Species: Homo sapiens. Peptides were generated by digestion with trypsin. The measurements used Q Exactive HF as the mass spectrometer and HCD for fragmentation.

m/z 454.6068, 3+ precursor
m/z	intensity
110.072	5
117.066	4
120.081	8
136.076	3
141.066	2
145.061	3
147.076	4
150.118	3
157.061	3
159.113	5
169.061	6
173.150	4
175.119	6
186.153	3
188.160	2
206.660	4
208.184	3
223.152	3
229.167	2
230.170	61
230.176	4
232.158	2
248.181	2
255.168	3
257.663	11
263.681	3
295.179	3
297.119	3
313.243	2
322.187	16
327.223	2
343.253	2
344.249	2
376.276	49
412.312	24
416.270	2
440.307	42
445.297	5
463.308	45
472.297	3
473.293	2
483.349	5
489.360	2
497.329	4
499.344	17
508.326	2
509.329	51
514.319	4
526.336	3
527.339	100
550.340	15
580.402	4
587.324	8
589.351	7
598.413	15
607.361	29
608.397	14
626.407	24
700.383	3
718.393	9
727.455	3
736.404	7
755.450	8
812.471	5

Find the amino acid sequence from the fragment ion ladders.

The uncharged mass of the precursor at m/z 454.6068 (3+) is 1360.799 Da.

In the y series, reading runs from the C-terminus and begins at water plus a proton (19.018):
y1 376.276: +357.258 = K(+229.16)
y2 463.308: +87.032 = S
y3 550.340: +87.032 = S
y4 607.361: +57.021 = G
y5 736.404: +129.043 = E
Step from the last y ion to MH+: 625.40 = a gap that this step does not resolve

Start at 1.007 (a proton) and follow the b series from the N-terminus:
b1 327.223: +326.216 = P with the terminal +229.16
b2 440.307: +113.084 = L/I
b3 527.339: +87.032 = S
b4 626.407: +99.068 = V
b5 755.450: +129.043 = E
b6 812.471: +57.021 = G
Last b ion to MH+ minus water: 531.32 = a gap that this step does not resolve

The peptide in the match is (tmt)-PISVEGSSK(tmt), at 1360.797 Da by calculation. Note that the steps do not separate L from I.

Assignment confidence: high, 99%
Ions assigned:
117.07: internal-GS-CO
145.06: internal-GS
223.15: y(2)-H2O++
230.17: cleaved tag
232.16: y(2)++
295.18: y(4)-H2O++
327.22: b(1)
376.28: y(1)
412.31: a(2)
440.31: b(2)
445.30: y(2)-H2O
463.31: y(2)
499.34: a(3)
509.33: b(3)-H2O
527.34: b(3)
550.34: y(3)
589.35: y(4)-H2O
598.41: a(4)
607.36: y(4)
608.40: b(4)-H2O
626.41: b(4)
718.39: y(5)-H2O
727.46: a(5)
736.40: y(5)
755.45: b(5)
812.47: b(6)